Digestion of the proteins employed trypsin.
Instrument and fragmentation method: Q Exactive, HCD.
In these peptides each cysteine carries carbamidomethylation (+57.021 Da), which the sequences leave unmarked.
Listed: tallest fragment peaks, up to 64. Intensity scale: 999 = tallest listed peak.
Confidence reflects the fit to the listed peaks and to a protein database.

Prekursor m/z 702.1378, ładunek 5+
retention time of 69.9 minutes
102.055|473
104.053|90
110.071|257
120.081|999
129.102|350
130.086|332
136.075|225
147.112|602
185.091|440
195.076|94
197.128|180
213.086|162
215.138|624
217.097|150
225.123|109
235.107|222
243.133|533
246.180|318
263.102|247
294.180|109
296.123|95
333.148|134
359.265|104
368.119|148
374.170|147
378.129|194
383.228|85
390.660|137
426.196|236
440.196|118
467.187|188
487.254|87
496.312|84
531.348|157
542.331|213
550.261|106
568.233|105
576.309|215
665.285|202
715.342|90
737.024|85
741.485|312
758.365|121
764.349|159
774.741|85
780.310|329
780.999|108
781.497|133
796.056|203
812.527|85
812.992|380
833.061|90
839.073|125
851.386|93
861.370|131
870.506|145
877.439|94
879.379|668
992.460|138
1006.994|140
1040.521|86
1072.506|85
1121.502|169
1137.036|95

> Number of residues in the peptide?
Peptide length = 30 residues.

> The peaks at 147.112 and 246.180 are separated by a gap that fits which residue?
With a residue mass of 99.068, valine (V) matches the gap of 99.068.

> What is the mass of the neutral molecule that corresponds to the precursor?
3505.653 Da [(m/z − 1.00728) × 5].

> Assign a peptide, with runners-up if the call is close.
DPTVHDDVLELEMDELNRHECM[+15.9949]APLTALVK
Confidence: 95%

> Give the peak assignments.
E immonium = 102.055, M immonium = 104.053, H immonium = 110.071, y1-H2O+ = 129.102, y1-NH3+ = 130.086, y1+ = 147.112, a2+ = 185.091, b2-H2O+ = 195.076, LT-H2O internal = 197.128, b2+ = 213.086, LT internal = 215.138, LE-H2O internal = 225.123, LE internal = 243.133, y2+ = 246.180, b3-H2O+ = 296.123, b6++ = 333.148, y3+ = 359.265, HDD internal = 368.119, LEM internal = 374.170, APLT internal = 383.228, b7++ = 390.660, b8++ = 440.196, VHDD internal = 467.187, PLTAL internal = 496.312, y5+ = 531.348, b5+ = 550.261, b6+ = 665.285, y18+++ = 715.342, y7+ = 741.485, y19+++ = 758.365, b7+ = 780.310, y20+++ = 796.056, y8+ = 812.527, y21+++ = 839.073, a8+ = 851.386, b8-H2O+ = 861.370, b8+ = 879.379, b9+ = 992.460, y17++ = 1006.994, y18-CH4SO++ = 1040.521, y18++ = 1072.506, b10+ = 1121.502, y19++ = 1137.036